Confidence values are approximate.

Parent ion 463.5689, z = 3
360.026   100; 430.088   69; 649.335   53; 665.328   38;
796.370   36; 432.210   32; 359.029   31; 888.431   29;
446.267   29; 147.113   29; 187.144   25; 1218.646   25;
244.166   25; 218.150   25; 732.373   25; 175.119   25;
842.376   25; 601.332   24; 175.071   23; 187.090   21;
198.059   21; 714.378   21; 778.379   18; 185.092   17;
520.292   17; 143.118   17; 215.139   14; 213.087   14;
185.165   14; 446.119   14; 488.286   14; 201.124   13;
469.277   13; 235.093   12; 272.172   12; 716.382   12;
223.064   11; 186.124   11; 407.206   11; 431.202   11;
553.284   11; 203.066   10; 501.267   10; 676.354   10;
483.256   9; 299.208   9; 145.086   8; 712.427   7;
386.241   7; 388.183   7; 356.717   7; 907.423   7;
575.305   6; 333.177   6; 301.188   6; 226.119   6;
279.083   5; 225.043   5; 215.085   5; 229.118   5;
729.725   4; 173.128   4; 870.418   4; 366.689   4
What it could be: {"DSGKLPDTLEDAK": "99%"}
Modified residues: none; Calculated monoisotopic mass: 1387.6831 Da; Backbone bonds with an ion: 8 of 12; Source protein: WW domain-binding protein 4 (Wbp4, Q61048); Residues: 210-222; Organism: Mus musculus
Peak identities: 888.431 y8+, 147.113 y1+, 218.150 y2+, 175.071 a2+, 201.124 y2-NH3+, 203.066 b2+, 501.267 b5+, 676.354 y6+, 483.256 b5-H2O+, 388.183 b4+, 575.305 y5+, 333.177 y3+, 870.418 y8-H2O+

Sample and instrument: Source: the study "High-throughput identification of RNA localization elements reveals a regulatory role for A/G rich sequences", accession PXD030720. Sample source (organism): Mus musculus. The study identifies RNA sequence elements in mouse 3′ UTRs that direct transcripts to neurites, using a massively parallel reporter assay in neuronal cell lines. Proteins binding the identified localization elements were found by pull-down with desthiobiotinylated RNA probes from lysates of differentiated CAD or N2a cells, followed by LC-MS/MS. Experimental condition: material: RNA pull-down eluate from differentiated neuronal cell lysate; extract: desthiobiotinylated RNA affinity purification. Cleaved with trypsin. Spectra from Q Exactive HF. These are deconvoluted peaks, so an ion of higher charge, the precursor included, can appear at its 1+ m/z.